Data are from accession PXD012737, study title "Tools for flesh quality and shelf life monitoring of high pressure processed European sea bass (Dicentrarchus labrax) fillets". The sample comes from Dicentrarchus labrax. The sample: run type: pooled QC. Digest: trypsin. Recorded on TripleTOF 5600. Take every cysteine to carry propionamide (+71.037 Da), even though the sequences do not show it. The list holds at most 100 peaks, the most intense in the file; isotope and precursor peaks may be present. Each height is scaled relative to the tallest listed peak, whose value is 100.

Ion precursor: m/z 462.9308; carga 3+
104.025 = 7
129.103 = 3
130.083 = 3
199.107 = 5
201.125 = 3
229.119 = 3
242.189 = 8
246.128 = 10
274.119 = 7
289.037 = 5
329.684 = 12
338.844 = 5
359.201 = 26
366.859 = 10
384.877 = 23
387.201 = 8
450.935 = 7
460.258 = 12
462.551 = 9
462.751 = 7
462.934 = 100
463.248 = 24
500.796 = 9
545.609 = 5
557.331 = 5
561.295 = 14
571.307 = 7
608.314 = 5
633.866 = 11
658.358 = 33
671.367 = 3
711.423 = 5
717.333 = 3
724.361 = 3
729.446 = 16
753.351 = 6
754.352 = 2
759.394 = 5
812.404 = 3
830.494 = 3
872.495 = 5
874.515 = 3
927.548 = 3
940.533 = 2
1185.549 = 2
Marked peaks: y3 +PSR = 359.201, y4 +T = 460.258, y5 +T = 561.295, y6 +P = 658.358, y6 2+ = 329.684, y7 +T = 759.394, y8 +I = 872.495, y9 2+ +K = 500.796, y10 2+ +L = 557.331, b2 +CV = 274.119, b3 +L = 387.201, b6 +KIT = 729.446, b8 +PT = 927.548, b6-H2O = 711.423, a2 = 246.128, parent 3+ = 462.934, internal-LK = 242.189
Best match: CVLKITPTTPSR - 0.99
Modified residues: only the fixed ones
Monoisotopic mass: 1385.7701 Da
Error: +0.4 ppm
Explained intensity: 61%
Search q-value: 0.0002
Measured neutral mass: 1385.771 Da
Residues whose order the peaks leave open: C1-V2, P10-R12